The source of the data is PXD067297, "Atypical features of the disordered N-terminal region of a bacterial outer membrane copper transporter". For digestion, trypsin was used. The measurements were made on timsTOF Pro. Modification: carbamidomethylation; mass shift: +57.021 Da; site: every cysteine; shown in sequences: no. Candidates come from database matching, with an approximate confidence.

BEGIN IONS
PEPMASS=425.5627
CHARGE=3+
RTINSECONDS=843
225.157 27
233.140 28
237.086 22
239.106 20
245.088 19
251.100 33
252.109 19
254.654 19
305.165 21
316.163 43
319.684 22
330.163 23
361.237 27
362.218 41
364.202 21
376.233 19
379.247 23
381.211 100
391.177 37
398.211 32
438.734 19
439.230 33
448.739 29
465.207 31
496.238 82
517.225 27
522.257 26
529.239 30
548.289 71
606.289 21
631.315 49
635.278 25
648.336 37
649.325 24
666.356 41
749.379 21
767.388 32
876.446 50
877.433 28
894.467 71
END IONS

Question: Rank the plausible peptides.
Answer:
- KLHEGTLDYAK: very high

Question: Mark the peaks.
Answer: [(381.211, "y(3)+"), (496.238, "y(4)+"), (305.165, "y(5)++"), (767.388, "y(7)+"), (379.247, "b(3)+"), (666.356, "b(6)+"), (894.467, "b(8)+"), (749.379, "y(7)-H2O+"), (225.157, "b(2)-NH3+"), (361.237, "b(3)-H2O+"), (362.218, "b(3)-NH3+"), (649.325, "b(6)-NH3+"), (876.446, "b(8)-H2O+"), (877.433, "b(8)-NH3+"), (438.734, "b(8)-H2O++"), (330.163, "internal TLD")]